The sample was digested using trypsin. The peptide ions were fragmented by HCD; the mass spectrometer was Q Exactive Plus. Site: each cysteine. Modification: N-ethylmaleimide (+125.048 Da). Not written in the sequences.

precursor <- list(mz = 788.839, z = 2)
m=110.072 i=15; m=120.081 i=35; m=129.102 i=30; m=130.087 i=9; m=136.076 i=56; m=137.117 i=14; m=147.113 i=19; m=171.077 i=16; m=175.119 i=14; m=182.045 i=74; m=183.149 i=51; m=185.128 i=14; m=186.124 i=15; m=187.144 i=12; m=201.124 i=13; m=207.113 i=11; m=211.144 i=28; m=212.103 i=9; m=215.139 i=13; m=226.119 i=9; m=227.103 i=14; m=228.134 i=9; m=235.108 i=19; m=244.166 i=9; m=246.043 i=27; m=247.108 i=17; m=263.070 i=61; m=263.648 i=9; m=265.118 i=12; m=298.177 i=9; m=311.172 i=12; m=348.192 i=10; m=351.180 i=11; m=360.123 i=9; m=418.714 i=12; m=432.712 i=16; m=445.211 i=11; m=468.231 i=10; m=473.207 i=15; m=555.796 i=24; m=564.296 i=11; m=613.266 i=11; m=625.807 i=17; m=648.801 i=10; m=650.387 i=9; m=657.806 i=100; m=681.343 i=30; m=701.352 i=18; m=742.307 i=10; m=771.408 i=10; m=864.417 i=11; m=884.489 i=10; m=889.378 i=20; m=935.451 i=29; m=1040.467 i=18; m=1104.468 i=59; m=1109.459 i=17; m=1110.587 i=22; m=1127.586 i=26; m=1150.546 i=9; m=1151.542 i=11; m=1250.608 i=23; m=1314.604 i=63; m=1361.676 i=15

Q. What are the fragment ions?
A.
147.113  y1 +K
613.266  y5
742.307  y6 +E
889.378  y7 +F
1104.468  y9 +SQ
1314.604  y11 +PL
657.806  y11++
263.070  b2 +DM[Oxidation]
360.123  b3 +P
473.207  b4 +L
129.102  y1-H2O
130.087  y1-NH3
1040.467  y9-CH4SO
1250.608  y11-CH4SO
625.807  y11-CH4SO++
648.801  y11-H2O++
445.211  a4
298.177  int. PLS
120.081  Imm-F

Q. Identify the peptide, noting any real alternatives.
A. DM[Oxidation]PLSQFEGM[Oxidation]FDK
P(correct): 0.99
Competing matches: nothing close